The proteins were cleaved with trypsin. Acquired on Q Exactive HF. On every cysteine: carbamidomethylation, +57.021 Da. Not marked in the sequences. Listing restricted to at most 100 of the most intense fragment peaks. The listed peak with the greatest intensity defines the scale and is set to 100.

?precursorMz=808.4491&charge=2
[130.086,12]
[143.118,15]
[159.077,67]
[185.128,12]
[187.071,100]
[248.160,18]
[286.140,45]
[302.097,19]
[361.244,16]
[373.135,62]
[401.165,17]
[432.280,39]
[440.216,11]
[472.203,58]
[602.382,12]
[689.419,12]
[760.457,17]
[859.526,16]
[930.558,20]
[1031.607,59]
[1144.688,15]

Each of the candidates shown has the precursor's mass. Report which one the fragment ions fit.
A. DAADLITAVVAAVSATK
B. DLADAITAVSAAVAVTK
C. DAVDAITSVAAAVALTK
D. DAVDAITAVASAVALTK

D fits best. Totals of matched b and y ions: 3 for A, 1 for B, 11 for C and 14 for D.

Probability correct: 99%
Assigned peaks: 130.086 is y1-NH3; 159.077 is a2; 185.128 is int(AI); 187.071 is b2; 248.160 is y2; 286.140 is b3; 361.244 is y3; 401.165 is b4; 432.280 is y4; 472.203 is b5; 602.382 is y6; 689.419 is y7; 760.457 is y8; 859.526 is y9; 930.558 is y10; 1031.607 is y11; 1144.688 is y12